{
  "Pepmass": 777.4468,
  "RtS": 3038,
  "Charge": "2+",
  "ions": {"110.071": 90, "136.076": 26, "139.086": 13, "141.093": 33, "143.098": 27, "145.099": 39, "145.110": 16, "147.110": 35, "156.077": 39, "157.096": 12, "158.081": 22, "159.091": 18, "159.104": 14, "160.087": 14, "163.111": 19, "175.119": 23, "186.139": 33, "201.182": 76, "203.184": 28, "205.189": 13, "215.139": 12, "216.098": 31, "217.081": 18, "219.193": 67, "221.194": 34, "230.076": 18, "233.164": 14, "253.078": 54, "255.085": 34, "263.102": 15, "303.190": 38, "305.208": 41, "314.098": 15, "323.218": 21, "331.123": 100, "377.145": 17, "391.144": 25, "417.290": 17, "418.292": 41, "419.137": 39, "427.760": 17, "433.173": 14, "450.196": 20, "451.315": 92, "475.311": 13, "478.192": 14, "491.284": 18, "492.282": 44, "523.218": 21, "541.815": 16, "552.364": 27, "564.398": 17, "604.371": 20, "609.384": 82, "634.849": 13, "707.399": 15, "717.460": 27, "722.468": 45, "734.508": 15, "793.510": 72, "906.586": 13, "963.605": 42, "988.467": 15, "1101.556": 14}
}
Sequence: TNDFLGIALGTK[iTRAQ8plex] - 0.99
Error: +1.5 ppm; Explained intensity: 30%; Bond coverage: 10 of 11; Observed mass: 1552.879 Da; Order not fixed by the main ion series: T1-N2
Fragment ions:
b2 216.098
b3-NH3 314.098
b3 331.123
internal-NDF 377.145
a4 450.196
y1 451.315
b4 478.192
y2 552.364
y3 609.384
y4 722.468
y5 793.510
y6 906.586
y7 963.605

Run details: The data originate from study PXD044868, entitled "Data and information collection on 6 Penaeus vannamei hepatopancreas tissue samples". The material is from Penaeus vannamei. Recorded for this sample: material: hepatopancreas; treatment: white spot syndrome virus infection; time: 12 h post infection. Proteins were cut into peptides with trypsin. The measurements were made on Q Exactive HF.